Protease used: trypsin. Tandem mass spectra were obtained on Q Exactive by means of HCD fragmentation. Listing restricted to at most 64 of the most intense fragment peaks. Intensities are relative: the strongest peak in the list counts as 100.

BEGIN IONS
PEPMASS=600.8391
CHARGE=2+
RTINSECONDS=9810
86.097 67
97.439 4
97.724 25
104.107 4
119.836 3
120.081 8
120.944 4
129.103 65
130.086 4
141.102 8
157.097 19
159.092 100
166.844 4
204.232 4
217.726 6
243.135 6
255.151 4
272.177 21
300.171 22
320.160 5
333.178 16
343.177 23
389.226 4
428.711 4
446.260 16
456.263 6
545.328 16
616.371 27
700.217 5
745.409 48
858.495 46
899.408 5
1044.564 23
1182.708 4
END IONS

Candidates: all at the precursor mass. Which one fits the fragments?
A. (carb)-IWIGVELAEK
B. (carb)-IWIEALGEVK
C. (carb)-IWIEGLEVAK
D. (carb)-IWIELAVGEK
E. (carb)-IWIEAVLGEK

Answer: E ((carb)-IWIEAVLGEK). Series b and y, matched ions: 6 for A, 8 for B, 8 for C, 8 for D and 10 for E.

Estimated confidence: probable
Ions assigned: 86.097 (imm. L/I); 129.103 (a1); 130.086 (y1-NH3); 157.097 (b1); 159.092 (imm. W); 243.135 (internal-IE); 300.171 (y6-NH3++); 333.178 (y3); 343.177 (b2); 446.260 (y4); 456.263 (b3); 545.328 (y5); 616.371 (y6); 745.409 (y7); 858.495 (y8); 1044.564 (y9)